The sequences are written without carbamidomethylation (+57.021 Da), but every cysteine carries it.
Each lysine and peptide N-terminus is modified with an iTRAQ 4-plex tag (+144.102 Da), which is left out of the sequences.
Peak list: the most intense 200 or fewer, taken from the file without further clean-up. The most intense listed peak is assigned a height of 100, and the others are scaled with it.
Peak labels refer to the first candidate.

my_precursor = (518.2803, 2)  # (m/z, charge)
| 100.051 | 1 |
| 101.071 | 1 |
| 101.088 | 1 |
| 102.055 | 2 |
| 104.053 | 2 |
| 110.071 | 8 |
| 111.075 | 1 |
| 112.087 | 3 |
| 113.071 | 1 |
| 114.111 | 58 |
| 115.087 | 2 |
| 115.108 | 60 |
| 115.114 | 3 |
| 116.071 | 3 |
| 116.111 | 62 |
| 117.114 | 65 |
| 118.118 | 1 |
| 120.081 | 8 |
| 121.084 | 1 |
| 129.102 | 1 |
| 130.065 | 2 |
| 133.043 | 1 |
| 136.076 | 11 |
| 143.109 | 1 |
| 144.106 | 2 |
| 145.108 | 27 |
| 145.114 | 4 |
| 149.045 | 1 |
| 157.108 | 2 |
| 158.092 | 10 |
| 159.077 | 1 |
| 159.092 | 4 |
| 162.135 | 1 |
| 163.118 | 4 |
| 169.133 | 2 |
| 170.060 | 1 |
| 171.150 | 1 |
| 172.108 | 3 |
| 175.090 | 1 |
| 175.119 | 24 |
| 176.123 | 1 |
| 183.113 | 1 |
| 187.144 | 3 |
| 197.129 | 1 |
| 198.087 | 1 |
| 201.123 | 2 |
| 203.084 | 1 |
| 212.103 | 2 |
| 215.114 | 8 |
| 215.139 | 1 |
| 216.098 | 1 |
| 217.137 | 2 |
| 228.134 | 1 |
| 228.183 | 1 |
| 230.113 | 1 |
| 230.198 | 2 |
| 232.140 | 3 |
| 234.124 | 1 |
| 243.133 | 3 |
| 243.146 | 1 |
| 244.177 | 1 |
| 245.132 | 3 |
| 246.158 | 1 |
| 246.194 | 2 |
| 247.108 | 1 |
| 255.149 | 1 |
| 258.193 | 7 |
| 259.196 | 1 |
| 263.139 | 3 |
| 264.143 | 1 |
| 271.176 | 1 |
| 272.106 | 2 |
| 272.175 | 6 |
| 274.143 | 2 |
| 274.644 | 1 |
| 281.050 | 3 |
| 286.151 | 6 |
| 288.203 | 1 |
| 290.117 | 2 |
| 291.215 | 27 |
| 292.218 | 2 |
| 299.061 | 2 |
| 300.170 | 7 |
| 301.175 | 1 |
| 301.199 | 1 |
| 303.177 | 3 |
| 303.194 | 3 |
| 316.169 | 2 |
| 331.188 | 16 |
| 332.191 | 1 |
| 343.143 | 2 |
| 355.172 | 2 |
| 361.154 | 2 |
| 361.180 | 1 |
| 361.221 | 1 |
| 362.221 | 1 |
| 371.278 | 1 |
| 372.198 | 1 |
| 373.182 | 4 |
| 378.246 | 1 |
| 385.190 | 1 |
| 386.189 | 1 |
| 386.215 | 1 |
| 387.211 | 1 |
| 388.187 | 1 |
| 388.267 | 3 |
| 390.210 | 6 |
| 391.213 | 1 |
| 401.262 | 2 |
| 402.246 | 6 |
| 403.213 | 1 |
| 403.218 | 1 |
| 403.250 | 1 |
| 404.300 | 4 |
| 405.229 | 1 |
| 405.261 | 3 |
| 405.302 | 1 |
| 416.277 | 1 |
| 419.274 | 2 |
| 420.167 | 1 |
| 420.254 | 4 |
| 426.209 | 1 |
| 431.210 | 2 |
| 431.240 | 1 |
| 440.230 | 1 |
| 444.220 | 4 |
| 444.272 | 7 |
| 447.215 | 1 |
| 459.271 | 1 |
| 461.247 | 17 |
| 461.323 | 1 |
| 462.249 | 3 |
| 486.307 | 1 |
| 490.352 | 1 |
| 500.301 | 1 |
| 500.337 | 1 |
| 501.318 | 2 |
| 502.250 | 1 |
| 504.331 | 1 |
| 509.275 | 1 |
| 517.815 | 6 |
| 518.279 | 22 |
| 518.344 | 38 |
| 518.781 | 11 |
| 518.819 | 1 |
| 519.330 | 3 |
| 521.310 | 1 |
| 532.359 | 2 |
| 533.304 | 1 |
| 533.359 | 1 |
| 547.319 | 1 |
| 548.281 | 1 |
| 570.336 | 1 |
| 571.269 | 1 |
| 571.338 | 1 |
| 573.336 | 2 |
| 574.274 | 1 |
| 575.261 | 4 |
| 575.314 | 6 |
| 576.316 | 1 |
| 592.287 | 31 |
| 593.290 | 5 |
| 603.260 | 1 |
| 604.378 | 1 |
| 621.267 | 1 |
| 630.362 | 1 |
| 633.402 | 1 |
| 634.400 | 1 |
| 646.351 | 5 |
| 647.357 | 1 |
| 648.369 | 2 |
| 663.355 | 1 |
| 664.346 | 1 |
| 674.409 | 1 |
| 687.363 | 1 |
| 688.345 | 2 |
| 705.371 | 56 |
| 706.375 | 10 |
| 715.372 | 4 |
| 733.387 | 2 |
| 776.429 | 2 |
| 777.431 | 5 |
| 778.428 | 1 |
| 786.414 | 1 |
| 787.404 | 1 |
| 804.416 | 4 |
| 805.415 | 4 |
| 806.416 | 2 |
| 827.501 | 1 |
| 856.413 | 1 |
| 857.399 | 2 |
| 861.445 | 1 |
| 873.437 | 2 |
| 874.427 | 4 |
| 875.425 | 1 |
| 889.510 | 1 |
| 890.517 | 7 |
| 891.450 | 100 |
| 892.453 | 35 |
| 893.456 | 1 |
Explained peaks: 104.053: immonium M | 112.087: immonium R-NH3 | 114.111: tag reporter | 115.108: tag reporter | 115.114: tag reporter | 116.111: tag reporter | 117.114: tag reporter | 118.118: tag reporter iso1 | 145.108: whole tag | 157.108: y_1-H2O | 158.092: y_1-NH3 | 159.077: internal AS | 159.092: immonium W | 175.090: internal MA-CO | 175.119: y_1 | 176.123: y_1 iso1 | 198.087: internal SAG-H2O | 203.084: internal MA | 212.103: internal ASA-H2O | 215.114: y_2-NH3 | 216.098: internal SAG | 217.137: internal LM-CO | 230.113: internal ASA | 232.140: y_2 | 245.132: internal LM | 272.106: internal MAS-H2O | 286.151: y_3-NH3 | 290.117: internal MAS | 303.177: y_3 | 303.194: a_1 | 316.169: internal LMA | 331.188: b_1 | 332.191: b_1 iso1 | 361.154: internal MASA | 372.198: y_4-H2O | 373.182: y_4-NH3 | 390.210: y_4 | 391.213: y_4 iso1 | 416.277: a_2 | 444.220: y_5-NH3 | 444.272: b_2 | 461.247: y_5 | 462.249: y_5 iso1 | 509.275: parent-H2O++ | 518.279: parent++ | 518.781: parent++ iso1 | 547.319: a_3 | 574.274: y_6-H2O | 575.261: y_6-NH3 | 575.314: b_3 | 576.316: b_3 iso1 | 592.287: y_6 | 593.290: y_6 iso1 | 646.351: b_4 | 647.357: b_4 iso1 | 687.363: y_7-H2O | 688.345: y_7-NH3 | 705.371: y_7 | 706.375: y_7 iso1 | 715.372: b_5-H2O | 733.387: b_5 | 776.429: a_6 | 786.414: b_6-H2O | 804.416: b_6 | 805.415: b_6 iso1 | 806.416: b_6 iso2 | 861.445: b_7
What it could be:
  WLMASAGR (0.99)
Mods: only the fixed ones | Chemical formula: C43[13C]3H74N13[15N]O11S | Calculated mass: 1034.5453 Da | Share of listed intensity explained: 57% | Cleavages seen: 7 of 7 | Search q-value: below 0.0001 | Measured neutral mass: 1034.546 Da

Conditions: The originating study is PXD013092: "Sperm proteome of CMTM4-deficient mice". The analysed material came from Mus musculus. Sample details: material: sperm; itraq mix: Cmtm4 knockout and wild type. Digestion protease: trypsin. Mass spectrometer: Q Exactive.